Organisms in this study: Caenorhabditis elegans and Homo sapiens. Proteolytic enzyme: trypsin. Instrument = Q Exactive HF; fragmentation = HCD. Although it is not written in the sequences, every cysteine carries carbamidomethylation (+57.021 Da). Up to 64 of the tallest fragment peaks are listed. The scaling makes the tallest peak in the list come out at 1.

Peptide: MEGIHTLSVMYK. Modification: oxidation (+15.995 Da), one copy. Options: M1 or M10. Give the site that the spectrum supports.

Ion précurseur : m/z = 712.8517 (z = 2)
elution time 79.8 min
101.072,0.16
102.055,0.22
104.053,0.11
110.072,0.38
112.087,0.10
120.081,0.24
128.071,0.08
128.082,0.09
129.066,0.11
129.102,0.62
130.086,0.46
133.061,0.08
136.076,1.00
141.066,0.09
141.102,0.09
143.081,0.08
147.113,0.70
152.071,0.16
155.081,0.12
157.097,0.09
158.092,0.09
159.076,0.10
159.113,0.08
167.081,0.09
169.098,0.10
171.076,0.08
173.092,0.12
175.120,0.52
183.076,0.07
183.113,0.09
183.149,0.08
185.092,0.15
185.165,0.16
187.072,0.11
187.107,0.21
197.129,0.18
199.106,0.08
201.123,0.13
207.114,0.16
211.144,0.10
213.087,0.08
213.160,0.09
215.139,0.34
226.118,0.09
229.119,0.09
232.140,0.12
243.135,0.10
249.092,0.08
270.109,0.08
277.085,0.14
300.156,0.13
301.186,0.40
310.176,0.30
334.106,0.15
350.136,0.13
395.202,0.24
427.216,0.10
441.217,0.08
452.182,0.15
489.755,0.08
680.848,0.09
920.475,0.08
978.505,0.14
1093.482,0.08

Result: site M1, M(ox)EGIHTLSVMYK. The assignment to M1 agrees with b2 at 277.085, b3 at 334.106 and y8 at 978.505, while the assignment to M10 does not.

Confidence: near certain, 99%
Fragment annotation:
147.11: y1
310.18: y2
441.22: y3
978.51: y8
489.76: y8++
277.09: b2
334.11: b3
129.10: y1-H2O
130.09: y1-NH3
213.09: b2-CH4SO
270.11: b3-CH4SO
249.09: a2
680.85: parent-CH4SO++
300.16: internal EGI
102.06: immonium E
104.05: immonium M
110.07: immonium H
136.08: immonium Y